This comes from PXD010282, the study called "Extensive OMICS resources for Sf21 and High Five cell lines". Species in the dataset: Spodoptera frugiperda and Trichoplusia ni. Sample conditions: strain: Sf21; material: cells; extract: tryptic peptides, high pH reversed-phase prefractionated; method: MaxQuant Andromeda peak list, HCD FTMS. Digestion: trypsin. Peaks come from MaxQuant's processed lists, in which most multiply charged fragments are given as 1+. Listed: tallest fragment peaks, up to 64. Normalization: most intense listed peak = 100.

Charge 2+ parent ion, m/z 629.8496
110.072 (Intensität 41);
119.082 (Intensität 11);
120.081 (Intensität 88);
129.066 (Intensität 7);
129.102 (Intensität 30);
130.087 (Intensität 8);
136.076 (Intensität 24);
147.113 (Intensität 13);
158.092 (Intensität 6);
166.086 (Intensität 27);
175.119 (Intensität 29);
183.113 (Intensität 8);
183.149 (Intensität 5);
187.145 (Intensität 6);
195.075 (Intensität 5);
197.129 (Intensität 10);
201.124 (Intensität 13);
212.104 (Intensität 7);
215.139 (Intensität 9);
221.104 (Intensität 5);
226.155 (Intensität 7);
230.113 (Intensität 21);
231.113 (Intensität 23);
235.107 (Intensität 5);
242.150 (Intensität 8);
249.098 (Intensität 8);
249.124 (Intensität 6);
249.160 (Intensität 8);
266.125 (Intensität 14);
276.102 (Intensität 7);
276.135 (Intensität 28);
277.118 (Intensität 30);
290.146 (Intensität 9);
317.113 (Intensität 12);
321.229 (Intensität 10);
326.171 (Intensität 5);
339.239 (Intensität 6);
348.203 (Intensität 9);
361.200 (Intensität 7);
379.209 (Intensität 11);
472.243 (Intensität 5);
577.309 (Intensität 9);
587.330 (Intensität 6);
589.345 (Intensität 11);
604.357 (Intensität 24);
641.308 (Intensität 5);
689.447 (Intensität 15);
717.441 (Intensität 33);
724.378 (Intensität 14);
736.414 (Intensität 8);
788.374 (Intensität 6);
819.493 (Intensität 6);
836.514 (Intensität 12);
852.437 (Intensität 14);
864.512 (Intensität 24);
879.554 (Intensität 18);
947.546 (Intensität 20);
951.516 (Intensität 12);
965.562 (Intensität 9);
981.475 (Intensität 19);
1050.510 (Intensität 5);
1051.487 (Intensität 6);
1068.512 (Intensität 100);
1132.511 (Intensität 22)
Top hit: KPLHQLFTQF (confidence 99%)
Modified residues: none; Elemental formula: C61H91N15O14; Calculated mass: 1257.6870 Da; Explained intensity: 42%; Bonds covered: 7 of 9; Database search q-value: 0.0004; Measured neutral mass: 1257.685 Da; Peptide ends: one end was not made by the enzyme
Ion assignments: 110.072 immonium H; 120.081 immonium F; 166.086 y1; 226.155 b2; 276.135 y2-18; 277.118 y2-17; 321.229 b3-18; 339.239 b3; 348.203 internal-PLH; 379.209 internal-LHQ; 587.330 b5-17; 589.345 internal-PLHQL; 604.357 b5; 689.447 a6; 717.441 b6; 736.414 internal-PLHQLF; 836.514 a7; 864.512 b7; 947.546 b8-18; 965.562 b8